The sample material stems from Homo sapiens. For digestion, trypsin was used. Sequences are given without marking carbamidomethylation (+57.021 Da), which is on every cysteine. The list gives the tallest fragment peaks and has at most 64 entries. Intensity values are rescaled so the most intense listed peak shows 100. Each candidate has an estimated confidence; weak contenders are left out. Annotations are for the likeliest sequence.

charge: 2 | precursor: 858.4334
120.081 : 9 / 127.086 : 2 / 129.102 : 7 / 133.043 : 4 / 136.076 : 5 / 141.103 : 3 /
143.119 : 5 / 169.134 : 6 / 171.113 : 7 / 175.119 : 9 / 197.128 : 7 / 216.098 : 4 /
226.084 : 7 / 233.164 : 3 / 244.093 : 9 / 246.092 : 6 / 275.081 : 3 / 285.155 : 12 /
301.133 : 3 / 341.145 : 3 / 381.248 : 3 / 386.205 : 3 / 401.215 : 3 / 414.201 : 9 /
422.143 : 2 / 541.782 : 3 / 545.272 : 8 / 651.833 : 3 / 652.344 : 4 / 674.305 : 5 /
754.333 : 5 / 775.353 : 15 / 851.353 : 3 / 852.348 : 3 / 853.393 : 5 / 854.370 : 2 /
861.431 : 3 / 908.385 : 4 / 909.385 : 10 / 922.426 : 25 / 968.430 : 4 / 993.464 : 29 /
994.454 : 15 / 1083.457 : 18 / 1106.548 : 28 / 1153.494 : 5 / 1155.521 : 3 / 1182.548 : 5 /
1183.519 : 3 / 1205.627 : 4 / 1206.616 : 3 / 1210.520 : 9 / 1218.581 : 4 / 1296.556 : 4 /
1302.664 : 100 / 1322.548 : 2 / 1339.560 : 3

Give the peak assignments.
mz,ion
175.119,y1
401.215,y3
545.272,y5
674.305,y6
775.353,y7
922.426,y8
993.464,y9
1106.548,y10
1205.627,y11
1302.664,y12
651.833,y12^2+
171.113,b2
285.155,b3
414.201,b4
143.119,a2
386.205,a4
169.134,internal PV-CO
197.128,internal PV
216.098,internal NE-CO
226.084,internal NE-H2O
244.093,internal NE
341.145,internal NEP
381.248,internal PVLA
120.081,imm(F)

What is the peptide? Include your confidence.
- VANEPVLAFTQ(deam)GSPER - near certain

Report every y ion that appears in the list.
y1, y3, y5, y6, y7, y8, y9, y10, y11 and y12.

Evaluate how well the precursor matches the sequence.
The deviation from the calculated m/z of 858.4336 is -0.2 ppm.

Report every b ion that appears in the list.
b2, b3 and b4.

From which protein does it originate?
Delta-1-pyrroline-5-carboxylate dehydrogenase, mitochondrial (ALDH4A1, P30038), residues 32 to 47.